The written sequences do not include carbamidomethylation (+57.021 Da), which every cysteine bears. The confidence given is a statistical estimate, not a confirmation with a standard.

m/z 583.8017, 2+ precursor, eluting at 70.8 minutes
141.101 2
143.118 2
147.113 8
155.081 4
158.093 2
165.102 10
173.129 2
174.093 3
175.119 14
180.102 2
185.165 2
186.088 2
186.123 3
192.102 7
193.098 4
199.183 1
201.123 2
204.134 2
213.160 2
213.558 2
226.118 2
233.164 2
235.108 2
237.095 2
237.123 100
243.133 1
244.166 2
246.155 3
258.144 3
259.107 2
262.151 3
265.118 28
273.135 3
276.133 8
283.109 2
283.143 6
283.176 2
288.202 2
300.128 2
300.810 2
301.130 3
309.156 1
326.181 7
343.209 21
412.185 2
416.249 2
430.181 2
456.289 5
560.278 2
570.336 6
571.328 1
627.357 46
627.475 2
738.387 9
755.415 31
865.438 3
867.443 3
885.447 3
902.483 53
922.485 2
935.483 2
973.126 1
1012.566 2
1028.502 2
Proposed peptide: TYFQGNLPAR
Posterior probability: 99%
Monoisotopic mass: 1165.5880 Da
Mass error: +0.7 ppm
Matched intensity: 73%
Bonds covered: 8 of 9
Taxon: Rattus norvegicus
Observed mass: 1165.589 Da
Residues the ladder does not order: T1-Y2
Ion assignments: a2 at 237.12, y8 at 902.48, y6 at 627.36, y7 at 755.42, b2 at 265.12, y3 at 343.21, y1 at 175.12, y7-NH3 at 738.39, internal FQ at 276.13, y3-NH3 at 326.18, y5 at 570.34, y4 at 456.29, y2 at 246.16, b3 at 412.19, y1-NH3 at 158.09, internal QG at 186.09, internal QGN at 300.13

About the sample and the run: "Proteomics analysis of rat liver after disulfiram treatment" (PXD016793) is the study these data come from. The biological material was derived from Rattus norvegicus. Cleavage enzyme: trypsin. Tandem mass spectra were obtained on Q Exactive by means of HCD fragmentation.